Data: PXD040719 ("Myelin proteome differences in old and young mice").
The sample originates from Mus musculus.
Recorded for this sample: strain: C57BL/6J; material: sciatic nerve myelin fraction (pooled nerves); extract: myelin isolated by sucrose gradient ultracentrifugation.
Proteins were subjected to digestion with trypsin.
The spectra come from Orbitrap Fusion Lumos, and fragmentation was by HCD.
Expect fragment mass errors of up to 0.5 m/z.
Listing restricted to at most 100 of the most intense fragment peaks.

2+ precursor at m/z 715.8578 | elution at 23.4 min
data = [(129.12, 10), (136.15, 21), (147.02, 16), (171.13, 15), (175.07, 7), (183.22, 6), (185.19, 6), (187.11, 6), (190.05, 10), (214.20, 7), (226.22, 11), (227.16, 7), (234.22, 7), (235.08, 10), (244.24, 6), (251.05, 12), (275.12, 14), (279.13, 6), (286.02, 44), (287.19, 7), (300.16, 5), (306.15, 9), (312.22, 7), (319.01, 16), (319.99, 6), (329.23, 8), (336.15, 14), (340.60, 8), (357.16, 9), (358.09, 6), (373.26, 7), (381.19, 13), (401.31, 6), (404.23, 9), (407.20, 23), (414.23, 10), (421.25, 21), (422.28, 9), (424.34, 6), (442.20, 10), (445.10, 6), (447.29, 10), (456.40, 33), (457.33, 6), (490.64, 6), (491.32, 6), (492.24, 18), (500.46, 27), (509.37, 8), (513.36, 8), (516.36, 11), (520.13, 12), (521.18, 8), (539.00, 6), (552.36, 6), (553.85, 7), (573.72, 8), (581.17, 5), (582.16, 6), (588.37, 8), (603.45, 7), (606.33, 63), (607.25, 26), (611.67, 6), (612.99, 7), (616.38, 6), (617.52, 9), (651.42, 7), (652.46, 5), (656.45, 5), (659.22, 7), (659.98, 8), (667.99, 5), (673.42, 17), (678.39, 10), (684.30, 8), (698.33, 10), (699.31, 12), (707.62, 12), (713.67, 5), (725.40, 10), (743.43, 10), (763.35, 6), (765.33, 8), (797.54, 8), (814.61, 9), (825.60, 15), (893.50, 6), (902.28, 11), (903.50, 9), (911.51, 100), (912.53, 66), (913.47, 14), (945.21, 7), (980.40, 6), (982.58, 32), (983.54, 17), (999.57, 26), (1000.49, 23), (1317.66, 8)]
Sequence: LGDYAPAHPQFSK
Conf.: very high
Molecular formula: C66H95N17O19; Cleavages seen: 11 of 12; Protein match: Erythrocyte membrane protein band 4.1 like 3 (Epb41l3, A0A5F8MPE1); Protein positions: 683-695; Organism: Mus musculus; Residues the ladder does not order: P6-A7
Explained peaks: 147.02 -> y1+, 234.22 -> y2+, 381.19 -> y3+, 509.37 -> y4+, 606.33 -> y5+, 743.43 -> y6+, 911.51 -> y8+, 456.40 -> y8++, 982.58 -> y9+, 1317.66 -> y12+, 171.13 -> b2+, 286.02 -> b3+, 520.13 -> b5+, 129.12 -> y1-H2O+, 491.32 -> y4-H2O+, 588.37 -> y5-H2O+, 725.40 -> y6-H2O+, 893.50 -> y8-H2O+, 421.25 -> a4+, 492.24 -> a5+ or y4-NH3+, 136.15 -> imm Y, 607.25 -> y5+ M+1, 912.53 -> y8+ M+1, 983.54 -> y9+ M+1